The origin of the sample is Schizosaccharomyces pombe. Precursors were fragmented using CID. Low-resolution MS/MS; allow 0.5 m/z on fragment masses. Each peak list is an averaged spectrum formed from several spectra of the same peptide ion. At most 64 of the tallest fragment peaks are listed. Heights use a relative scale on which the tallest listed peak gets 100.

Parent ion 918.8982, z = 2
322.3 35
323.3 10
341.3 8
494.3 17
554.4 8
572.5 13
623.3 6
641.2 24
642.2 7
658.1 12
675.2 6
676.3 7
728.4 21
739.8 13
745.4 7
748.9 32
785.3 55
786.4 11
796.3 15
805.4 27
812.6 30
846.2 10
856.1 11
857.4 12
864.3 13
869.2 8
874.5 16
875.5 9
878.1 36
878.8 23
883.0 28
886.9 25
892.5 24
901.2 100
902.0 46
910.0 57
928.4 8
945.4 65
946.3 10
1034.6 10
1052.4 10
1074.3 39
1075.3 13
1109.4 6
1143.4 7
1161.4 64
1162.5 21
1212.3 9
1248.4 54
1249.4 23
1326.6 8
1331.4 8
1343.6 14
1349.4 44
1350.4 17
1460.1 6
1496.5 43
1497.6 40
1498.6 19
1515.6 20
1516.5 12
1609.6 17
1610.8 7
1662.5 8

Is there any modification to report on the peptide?
Yes, namely carbamidomethylation on C9 and oxidation on M12.

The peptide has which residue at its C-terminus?
Residue: arginine (R).

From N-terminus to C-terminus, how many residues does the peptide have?
It has 16 residues.

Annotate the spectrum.
ion	m/z
y2	322.3
y4	494.3
y5	641.2
y6	728.4
y7	785.3
y8	945.4
y9	1074.3
y10	1161.4
y11	1248.4
y12	1349.4
y12++	675.2
y13	1496.5
y13++	748.9
y14	1609.6
y14++	805.4
b3	341.3
b6	676.3
b8	892.5
b9	1052.4
b10	1109.4
b12	1343.6
b14	1515.6
b15	1662.5
y5-H2O	623.3
y8-NH3	928.4
y10-H2O	1143.4
y12-H2O	1331.4
y13-H2O++	739.8
b7-H2O	745.4
b8-H2O	874.5
b9-H2O	1034.6
b12-NH3	1326.6
parent-H2O++	910.0
y5 isotope	642.2
y7 isotope	786.4
b8-H2O isotope	875.5
y8 isotope	946.3
y9 isotope	1075.3
y10 isotope	1162.5
y11 isotope	1249.4
y12 isotope	1350.4
y13 isotope	1497.6
b14 isotope	1516.5

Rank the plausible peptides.
#1 QVIFTSSEC(+57.02)GSM(+15.99)GDFR [0.98]

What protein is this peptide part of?
Uncharacterized oxidoreductase C663.09c (SPCC663.09c, Q7Z9I2), residues 136 to 151.